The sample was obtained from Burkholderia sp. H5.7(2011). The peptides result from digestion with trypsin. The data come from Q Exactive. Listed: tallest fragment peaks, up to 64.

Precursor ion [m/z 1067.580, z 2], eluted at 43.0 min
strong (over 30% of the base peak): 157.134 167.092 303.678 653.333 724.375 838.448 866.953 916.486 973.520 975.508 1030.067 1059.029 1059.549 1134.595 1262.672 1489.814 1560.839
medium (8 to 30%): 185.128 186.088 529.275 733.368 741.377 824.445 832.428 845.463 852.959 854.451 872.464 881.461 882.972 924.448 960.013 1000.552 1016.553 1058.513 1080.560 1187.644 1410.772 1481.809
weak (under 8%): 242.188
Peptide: AIGQGFAGGLKPLAEAH[Carbamidomethyl]GVNIG
Confidence: 90%
PTMs: carbamidomethylation on H17 | Molecular formula: C95H152N28O28 | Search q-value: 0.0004 | Measured neutral mass: 2133.145 Da | Order not shown by the fragments: A1-I2, G3-Q4, G8-L10, P12-L13, A14-E15
Fragment ions: 157.134 a2, 185.128 b2, 186.088 internal GQ, 242.188 internal LK, 653.333 y6, 724.375 y7, 741.377 b9-H2O, 838.448 b17++, 845.463 y17-H2O++, 854.451 y17++, 866.953 b18++, 872.464 b10, 882.972 y18++, 916.486 b19++, 924.448 y9, 973.520 b20++, 975.508 y20++, 1000.552 b11, 1030.067 b21++, 1134.595 y11, 1262.672 y12, 1410.772 b15, 1481.809 b16, 1489.814 y15, 1560.839 y16